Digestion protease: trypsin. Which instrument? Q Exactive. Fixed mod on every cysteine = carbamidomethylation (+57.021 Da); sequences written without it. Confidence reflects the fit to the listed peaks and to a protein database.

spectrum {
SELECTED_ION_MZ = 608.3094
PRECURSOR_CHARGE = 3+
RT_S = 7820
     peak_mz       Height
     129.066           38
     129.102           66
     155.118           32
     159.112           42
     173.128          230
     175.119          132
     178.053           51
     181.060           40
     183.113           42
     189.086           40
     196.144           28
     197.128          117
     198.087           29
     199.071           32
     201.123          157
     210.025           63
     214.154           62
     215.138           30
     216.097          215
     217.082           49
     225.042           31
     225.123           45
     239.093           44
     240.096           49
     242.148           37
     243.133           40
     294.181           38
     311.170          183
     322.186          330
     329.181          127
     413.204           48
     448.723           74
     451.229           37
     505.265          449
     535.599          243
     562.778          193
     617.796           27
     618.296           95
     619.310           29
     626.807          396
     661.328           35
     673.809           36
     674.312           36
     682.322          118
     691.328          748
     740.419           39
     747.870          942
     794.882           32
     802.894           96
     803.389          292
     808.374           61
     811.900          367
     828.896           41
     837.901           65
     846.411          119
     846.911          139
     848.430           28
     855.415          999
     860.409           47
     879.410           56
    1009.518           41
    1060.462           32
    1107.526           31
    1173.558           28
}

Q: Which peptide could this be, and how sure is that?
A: ISQLEQDLASMREFR
Certainty: secure

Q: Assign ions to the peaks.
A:
- 175.119: y1
- 322.186: y2
- 451.229: y3
- 413.204: y6(2+)
- 448.723: y7(2+)
- 1009.518: y8
- 505.265: y8(2+)
- 562.778: y9(2+)
- 626.807: y10(2+)
- 691.328: y11(2+)
- 747.870: y12(2+)
- 811.900: y13(2+)
- 855.415: y14(2+)
- 201.123: b2
- 329.181: b3
- 808.374: y6-17
- 879.410: y7-17
- 1107.526: y9-17
- 617.796: y10-18(2+)
- 618.296: y10-17(2+)
- 682.322: y11-18(2+)
- 802.894: y13-18(2+)
- 803.389: y13-17(2+)
- 846.411: y14-18(2+)
- 183.113: b2-18
- 311.170: b3-18
- 173.128: a2
- 198.087: internal-SQ-18
- 214.154: internal-QL-28
- 215.138: internal-LE-28
- 216.097: internal-SQ
- 225.123: internal-LE-18
- 242.148: internal-QL
- 243.133: internal-LE
- 846.911: y14-18(2+) isotope

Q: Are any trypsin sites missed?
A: 1 missed, following R12.